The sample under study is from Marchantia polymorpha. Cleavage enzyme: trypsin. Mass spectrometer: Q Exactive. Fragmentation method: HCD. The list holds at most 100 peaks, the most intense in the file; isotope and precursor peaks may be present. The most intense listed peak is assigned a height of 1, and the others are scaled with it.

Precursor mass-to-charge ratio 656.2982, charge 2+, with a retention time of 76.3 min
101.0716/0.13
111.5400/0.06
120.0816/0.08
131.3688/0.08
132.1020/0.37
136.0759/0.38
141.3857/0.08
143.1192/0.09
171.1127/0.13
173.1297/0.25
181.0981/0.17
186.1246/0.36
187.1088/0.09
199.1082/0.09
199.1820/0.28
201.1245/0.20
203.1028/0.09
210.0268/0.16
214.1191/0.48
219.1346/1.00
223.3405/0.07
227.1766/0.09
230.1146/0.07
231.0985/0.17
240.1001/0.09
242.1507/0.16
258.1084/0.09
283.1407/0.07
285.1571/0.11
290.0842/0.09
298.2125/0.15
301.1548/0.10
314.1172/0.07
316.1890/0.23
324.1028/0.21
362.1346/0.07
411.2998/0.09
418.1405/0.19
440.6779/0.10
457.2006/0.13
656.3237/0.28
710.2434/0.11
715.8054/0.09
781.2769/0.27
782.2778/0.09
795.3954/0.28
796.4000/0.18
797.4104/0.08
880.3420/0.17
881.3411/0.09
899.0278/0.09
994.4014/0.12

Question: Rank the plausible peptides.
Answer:
1) YC[Carbamidomethyl]EQEAVNVSL 0.99

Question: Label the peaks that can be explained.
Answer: y2 = 219.1346, immonium Y = 136.0759, y1 = 132.1020, b6 = 781.2769, b2 = 324.1028, y2-H2O = 201.1245, int. C[Carbamidomethyl]EQ = 418.1405, b7 = 880.3420, immonium Q = 101.0716, b8 = 994.4014, b5 = 710.2434, int. AVN = 285.1571, b6 iso1 = 782.2778, b7 iso1 = 881.3411

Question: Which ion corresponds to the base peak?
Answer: The peak at m/z 219.1346 is y2: the last 2 residues (SL), charge 1+.

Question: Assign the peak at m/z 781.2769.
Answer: Identity of m/z 781.2769: b6 - the first 6 residues (YCEQEA), charge 1+.

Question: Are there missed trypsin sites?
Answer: Zero missed sites.

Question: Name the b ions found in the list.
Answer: b2, b5, b6, b7 and b8.